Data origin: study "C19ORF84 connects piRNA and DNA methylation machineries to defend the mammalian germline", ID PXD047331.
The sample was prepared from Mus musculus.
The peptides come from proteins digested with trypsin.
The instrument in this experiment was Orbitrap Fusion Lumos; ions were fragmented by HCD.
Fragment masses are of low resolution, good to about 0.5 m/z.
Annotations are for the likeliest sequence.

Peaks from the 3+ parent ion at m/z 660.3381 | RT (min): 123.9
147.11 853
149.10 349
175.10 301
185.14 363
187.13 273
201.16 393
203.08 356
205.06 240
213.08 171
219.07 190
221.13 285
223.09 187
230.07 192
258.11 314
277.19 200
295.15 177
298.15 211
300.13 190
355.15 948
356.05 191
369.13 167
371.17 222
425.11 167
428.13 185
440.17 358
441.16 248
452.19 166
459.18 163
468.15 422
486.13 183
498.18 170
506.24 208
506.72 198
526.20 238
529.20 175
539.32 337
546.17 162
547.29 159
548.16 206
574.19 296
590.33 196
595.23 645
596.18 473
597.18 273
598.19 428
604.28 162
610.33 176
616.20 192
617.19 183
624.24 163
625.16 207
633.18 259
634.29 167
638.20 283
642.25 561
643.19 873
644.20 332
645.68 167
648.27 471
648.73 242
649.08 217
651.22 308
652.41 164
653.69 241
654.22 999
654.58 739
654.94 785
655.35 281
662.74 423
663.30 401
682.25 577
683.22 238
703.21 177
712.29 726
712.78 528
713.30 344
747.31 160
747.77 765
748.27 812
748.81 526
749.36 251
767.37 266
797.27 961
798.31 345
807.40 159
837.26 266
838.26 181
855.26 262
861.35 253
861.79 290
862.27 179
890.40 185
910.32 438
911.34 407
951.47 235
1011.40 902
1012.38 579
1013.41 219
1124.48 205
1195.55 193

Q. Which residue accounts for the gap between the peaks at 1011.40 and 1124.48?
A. For a gap of 113.08, the match is leucine or isoleucine (L/I), with residue mass 113.08.

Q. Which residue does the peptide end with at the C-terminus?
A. Residue: arginine (R).

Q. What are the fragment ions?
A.
m/z 175.10: y1 +R
m/z 498.18: y3 +WH
m/z 595.23: y4 +P
m/z 298.15: y4++
m/z 682.25: y5 +S
m/z 797.27: y6 +D
m/z 910.32: y7 +L
m/z 1011.40: y8 +T
m/z 506.24: y8++
m/z 1124.48: y9 +L
m/z 1195.55: y10 +A
m/z 598.19: y10++
m/z 662.74: y11++ +E
m/z 712.29: y12++ +V
m/z 748.27: y13++ +A
m/z 861.35: y15++ +NL
m/z 258.11: b2 +QE
m/z 855.26: b8
m/z 428.13: b8++
m/z 468.15: b4-NH3
m/z 638.20: b6-NH3
m/z 526.20: b10-H2O++
m/z 230.07: a2
m/z 654.58: parent-H2O+++
m/z 683.22: y5 13C
m/z 798.31: y6 13C
m/z 1012.38: y8 13C

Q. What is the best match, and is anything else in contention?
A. QENLAVEALTLDSPWHR (99%)

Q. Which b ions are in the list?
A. b2 and b8.

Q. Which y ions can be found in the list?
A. y1, y3, y4, y5, y6, y7, y8, y9, y10, y11, y12, y13 and y15.

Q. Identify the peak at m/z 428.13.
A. What appears at m/z 428.13 is b8++, namely the first 8 residues (QENLAVEA), charge 2+.

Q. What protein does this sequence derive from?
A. Zinc finger protein 444 (Zfp444, Q3TDV8), residues 11 to 27.